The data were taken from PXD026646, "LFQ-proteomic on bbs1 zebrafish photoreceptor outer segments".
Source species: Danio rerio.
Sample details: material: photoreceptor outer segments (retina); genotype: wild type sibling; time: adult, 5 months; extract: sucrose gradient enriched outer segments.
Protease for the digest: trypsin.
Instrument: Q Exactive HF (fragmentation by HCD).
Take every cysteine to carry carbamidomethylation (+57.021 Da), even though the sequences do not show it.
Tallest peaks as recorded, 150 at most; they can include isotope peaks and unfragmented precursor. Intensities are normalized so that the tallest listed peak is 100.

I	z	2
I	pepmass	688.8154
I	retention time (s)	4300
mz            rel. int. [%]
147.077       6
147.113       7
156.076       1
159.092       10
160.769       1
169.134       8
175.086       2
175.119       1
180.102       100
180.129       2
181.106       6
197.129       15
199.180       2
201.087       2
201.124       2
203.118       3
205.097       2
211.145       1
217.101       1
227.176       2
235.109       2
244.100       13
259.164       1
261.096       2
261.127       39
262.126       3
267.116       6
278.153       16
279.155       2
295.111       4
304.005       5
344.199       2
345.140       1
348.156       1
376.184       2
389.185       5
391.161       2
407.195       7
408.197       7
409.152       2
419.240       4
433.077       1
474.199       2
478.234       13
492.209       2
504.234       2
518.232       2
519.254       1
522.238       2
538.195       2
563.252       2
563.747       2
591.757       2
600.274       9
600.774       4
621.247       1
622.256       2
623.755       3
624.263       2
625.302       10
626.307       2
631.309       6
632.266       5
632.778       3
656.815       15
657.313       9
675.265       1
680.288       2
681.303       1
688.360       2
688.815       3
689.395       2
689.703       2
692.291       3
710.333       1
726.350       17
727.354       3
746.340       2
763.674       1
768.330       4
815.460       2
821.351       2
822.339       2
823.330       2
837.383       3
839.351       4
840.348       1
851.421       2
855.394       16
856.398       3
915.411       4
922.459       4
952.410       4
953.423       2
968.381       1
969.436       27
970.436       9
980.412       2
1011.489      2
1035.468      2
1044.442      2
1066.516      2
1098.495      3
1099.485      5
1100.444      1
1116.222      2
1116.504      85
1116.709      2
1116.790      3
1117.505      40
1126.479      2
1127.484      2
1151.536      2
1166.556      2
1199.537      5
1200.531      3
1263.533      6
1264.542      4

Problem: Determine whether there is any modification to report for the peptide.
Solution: Yes, the peptide has oxidation on M2.

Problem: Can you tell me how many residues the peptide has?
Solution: Length: 11 residues.

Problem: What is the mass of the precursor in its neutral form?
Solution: Neutral mass: 1375.616 Da; formula: (m/z − 1.00728) × 2.

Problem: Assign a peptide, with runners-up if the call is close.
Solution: IM[Oxidation]FNETFAEMK [99%]

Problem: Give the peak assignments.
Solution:
1116.504 y9
1117.505 y9 M+1
261.127 b2
969.436 y8
726.350 y6
278.153 y2
855.394 y7
197.129 b2-CH4SO
656.815 precursor-CH4SO++
478.234 y4
625.302 y5
970.436 y8 M+1
657.313 precursor-CH4SO++ M+1
408.197 b3
407.195 y3
147.113 y1
1263.533 y10
267.116 int(M[Oxidation]F-CO)
1099.485 b9
389.185 y3-H2O
1199.537 y10-CH4SO
295.111 int(M[Oxidation]F)
1264.542 y10 M+1
856.398 y7 M+1
1098.495 y9-H2O
837.383 y7-H2O
1200.531 y10-CH4SO M+1
688.815 precursor++
623.755 y10-NH3++
727.354 y6 M+1
626.307 y5 M+1
522.238 b4
492.209 int(FNET)
409.152 int(M[Oxidation]FN)
201.087 int(AE)
344.199 b3-CH4SO
538.195 int(M[Oxidation]FNE)
279.155 y2 M+1
391.161 int(FNE)
348.156 int(FAE)
345.140 int(NET)
Another precursor seems to contribute: FGEEFSM[Oxidation]DPFR (2+, m/z 689.29): y1 175.119, b2 205.097, y3 419.240, y5 681.303, y6 768.330, y8 1044.442